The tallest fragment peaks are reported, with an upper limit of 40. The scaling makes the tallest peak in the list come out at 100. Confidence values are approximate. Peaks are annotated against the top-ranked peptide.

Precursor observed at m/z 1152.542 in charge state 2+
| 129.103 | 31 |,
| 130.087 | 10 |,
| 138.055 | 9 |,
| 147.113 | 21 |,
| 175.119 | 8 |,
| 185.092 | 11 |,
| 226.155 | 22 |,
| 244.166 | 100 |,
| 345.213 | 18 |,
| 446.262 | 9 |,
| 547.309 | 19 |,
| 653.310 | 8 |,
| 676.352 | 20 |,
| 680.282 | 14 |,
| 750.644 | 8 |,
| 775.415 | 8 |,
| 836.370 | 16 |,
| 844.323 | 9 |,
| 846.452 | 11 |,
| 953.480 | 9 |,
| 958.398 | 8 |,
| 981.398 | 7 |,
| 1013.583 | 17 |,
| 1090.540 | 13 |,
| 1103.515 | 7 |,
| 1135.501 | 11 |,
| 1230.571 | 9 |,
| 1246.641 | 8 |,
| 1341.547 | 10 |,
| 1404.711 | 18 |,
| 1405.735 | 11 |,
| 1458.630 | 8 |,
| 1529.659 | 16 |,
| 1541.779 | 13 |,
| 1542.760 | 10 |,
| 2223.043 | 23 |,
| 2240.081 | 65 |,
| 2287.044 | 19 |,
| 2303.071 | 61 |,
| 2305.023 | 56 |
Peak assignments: y1 +K (147.11) | y2 +P (244.17) | y3 +T (345.21) | y4 +T (446.26) | y5 +T (547.31) | y6 +E (676.35) | y7 +V (775.42) | y8 +A (846.45) | y12 (1246.64) | y14 +GT (1404.71) | y15 +H (1541.78) | b13^2 (680.28) | b14 +V (1458.63) | b15 +A (1529.66) | y1-H2O (129.10) | y1-NH3 (130.09) | y2-H2O (226.16) | b13-H2O (1341.55)
Suggested sequence: NASM[+15.9949]NTQHGTATEVAVETTTPK, 99%
Modified residues: oxidation on M4
Monoisotopic mass: 2303.0700 Da
Backbone bonds with an ion: 12 of 21
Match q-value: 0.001
Source protein: Tyrosine-protein kinase BAZ1B (BAZ1B, Q9UIG0)
Species: Homo sapiens
Order taken from the database: N1-Q7, G9-T10, A11-E13

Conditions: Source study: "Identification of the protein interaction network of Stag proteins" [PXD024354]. Sample: Homo sapiens. Recorded for this sample: strain: HCT116 RAD21-mAID-mClover OsTIR1; material: chromatin-bound protein immunoprecipitate. Digestion was done with trypsin. Instrument: Q Exactive. The peak lists were processed by MaxQuant, which moves fragments of known charge to their 1+ m/z.